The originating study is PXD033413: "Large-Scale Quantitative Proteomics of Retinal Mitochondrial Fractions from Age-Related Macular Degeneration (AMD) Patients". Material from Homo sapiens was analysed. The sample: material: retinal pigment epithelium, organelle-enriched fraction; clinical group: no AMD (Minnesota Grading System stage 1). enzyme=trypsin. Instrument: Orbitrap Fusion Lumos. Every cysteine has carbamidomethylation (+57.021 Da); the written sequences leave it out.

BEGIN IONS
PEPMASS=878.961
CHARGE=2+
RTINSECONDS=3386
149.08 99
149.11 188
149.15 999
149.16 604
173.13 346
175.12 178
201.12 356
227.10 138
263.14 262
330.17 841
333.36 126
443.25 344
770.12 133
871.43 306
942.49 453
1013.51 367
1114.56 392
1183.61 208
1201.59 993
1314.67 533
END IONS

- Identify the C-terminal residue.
  R, that is, arginine.

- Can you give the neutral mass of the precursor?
  In daltons, 1755.907, from (m/z − 1.00728) × 2.

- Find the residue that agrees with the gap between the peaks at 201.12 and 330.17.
  The spacing comes out at 129.05. That corresponds to glutamate (E), residue mass 129.04.

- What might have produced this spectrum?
  SLEIISTAASHSNSAIR
Chance of being right: 99%
Lower-ranked matches: none

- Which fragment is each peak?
  173.13 a2; 175.12 y1; 201.12 b2; 330.17 b3; 443.25 b4; 871.43 y8; 942.49 y9; 1013.51 y10; 1114.56 y11; 1201.59 y12; 1314.67 y13

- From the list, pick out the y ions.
  y1, y8, y9, y10, y11, y12 and y13.

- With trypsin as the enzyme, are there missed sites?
  No missed sites.

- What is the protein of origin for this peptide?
  FYVE, RhoGEF and PH domain-containing protein 4 (FGD4, Q96M96), residues 379 to 395.

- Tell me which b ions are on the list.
  b2, b3 and b4.